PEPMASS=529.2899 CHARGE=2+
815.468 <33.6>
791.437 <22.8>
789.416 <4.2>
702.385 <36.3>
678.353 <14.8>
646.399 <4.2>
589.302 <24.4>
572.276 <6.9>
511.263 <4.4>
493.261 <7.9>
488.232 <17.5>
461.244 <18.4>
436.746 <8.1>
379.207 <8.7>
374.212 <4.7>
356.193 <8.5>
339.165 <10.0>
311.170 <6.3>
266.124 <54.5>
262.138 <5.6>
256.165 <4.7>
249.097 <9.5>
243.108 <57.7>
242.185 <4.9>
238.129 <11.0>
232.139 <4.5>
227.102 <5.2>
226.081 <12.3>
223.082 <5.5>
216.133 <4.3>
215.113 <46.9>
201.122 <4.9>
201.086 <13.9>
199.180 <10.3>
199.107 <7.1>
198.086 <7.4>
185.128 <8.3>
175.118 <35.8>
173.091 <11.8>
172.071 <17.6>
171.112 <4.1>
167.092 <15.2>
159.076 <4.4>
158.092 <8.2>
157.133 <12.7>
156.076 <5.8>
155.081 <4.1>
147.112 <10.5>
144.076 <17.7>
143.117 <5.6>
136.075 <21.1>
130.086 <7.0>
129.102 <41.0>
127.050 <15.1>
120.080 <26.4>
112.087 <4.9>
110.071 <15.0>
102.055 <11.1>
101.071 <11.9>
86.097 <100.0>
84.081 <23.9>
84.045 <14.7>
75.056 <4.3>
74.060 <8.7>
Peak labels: 175.118 -> y1 +R | 232.139 -> y2 +G | 374.212 -> y4 +AA | 461.244 -> y5 +S | 589.302 -> y6 +Q | 702.385 -> y7 +L | 815.468 -> y8 +L | 172.071 -> b1 +[Carbamidomethyl]-N | 243.108 -> b2 +A | 356.193 -> b3 +L | 158.092 -> y1-17 | 572.276 -> y6-17 | 226.081 -> b2-17 | 339.165 -> b3-17 | 144.076 -> a1 | 215.113 -> a2 | 157.133 -> internal-AL-28 | 159.076 -> internal-SA | 185.128 -> internal-AL | 84.045 -> imm Q-17 | 86.097 -> imm L/I | 101.071 -> imm Q | 112.087 -> imm R-17
Putative IDs:
1. [Carbamidomethyl]-NALLQSAAGR (confidence 80%)
2. another sequence or form (confidence 20%)
Neutral mass: 1056.565 Da

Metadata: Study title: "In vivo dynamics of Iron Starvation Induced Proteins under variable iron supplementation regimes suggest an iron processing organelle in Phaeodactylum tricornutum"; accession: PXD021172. The sample under study is from Phaeodactylum tricornutum. The sample: material: cells. Protein digestion was performed with trypsin. Data were collected on Q Exactive Plus.